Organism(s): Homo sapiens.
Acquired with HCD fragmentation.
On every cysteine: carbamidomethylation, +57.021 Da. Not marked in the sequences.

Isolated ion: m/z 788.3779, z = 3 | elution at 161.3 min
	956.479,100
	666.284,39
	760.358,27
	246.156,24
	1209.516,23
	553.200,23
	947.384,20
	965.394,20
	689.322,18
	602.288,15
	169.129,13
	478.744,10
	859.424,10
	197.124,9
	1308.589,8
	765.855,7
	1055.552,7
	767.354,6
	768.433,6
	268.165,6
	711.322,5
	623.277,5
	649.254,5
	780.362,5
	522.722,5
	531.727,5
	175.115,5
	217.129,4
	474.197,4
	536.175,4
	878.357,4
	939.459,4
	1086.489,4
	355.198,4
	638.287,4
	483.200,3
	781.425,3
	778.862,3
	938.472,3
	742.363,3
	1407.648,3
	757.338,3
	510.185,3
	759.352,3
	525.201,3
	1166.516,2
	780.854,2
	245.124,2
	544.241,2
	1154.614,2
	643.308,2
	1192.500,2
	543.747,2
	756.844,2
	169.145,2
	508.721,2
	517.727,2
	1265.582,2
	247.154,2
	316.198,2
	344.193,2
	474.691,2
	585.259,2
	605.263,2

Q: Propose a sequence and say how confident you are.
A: [+43.0058]-NEEHIPDSPFVVPVASPSGDAR
Conf.: 0.99

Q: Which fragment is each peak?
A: [(246.156, "y2"), (268.165, "int(PVA)"), (355.198, "int(PVAS)"), (474.197, "b8-H2O 2+"), (474.691, "b8-NH3 2+"), (478.744, "y10 2+"), (483.200, "b8 2+"), (522.722, "b9-H2O 2+"), (525.201, "a4"), (531.727, "b9 2+"), (536.175, "b4-NH3"), (544.241, "int(PDSPF)"), (553.200, "b4"), (585.259, "y6-NH3"), (602.288, "y6"), (605.263, "b10 2+"), (638.287, "a5"), (643.308, "int(PDSPFV)"), (649.254, "b5-NH3"), (666.284, "b5"), (689.322, "y7"), (760.358, "y8"), (859.424, "y9"), (878.357, "b7"), (938.472, "y10-H2O"), (939.459, "y10-NH3"), (947.384, "b8-H2O"), (956.479, "y10"), (965.394, "b8"), (1055.552, "y11"), (1086.489, "b21-NH3 2+"), (1154.614, "y12"), (1192.500, "b10-NH3"), (1209.516, "b10"), (1308.589, "b11"), (1407.648, "b12")]

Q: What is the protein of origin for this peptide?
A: Filamin-A (FLNA, P21333), residues 2312 to 2333.

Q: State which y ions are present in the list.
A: y2, y6, y7, y8, y9, y10, y11 and y12.

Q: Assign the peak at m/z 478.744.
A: Identity of m/z 478.744: y10 2+ - the last 10 residues (PVASPSGDAR), charge 2+.